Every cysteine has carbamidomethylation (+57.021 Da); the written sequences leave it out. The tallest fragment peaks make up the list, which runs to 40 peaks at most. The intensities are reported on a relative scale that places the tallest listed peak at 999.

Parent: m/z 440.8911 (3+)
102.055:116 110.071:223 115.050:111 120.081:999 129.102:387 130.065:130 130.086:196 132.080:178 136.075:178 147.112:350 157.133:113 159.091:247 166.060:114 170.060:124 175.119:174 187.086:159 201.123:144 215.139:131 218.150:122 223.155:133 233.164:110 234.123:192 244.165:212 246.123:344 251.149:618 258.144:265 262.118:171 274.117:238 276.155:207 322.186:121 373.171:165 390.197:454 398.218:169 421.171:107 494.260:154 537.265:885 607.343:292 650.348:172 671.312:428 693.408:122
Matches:
- LHFGTDLFNEK (almost certain)
Molecular formula: C61H89N15O18
Monoisotopic mass: 1319.6510 Da
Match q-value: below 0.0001
Explained peaks:
F immonium 120.08
y4 537.27
b2 251.15
y3 390.20
b6 671.31
y1-18 129.10
y1 147.11
y2-18 258.14
H immonium 110.07
y2 276.16
y1-17 130.09
int FN-28 234.12
y5 650.35
int FN 262.12
b3 398.22
y3-17 373.17
y3-17^2 187.09
a2 223.16
E immonium 102.06
int FGTD 421.17

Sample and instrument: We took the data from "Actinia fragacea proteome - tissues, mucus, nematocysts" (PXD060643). The sample was prepared from Actinia fragacea. The sample: material: nematocysts; extract: SDT buffer protein extract, trypsin digest. Enzymatic digestion was performed using trypsin. MS used: Q Exactive HF.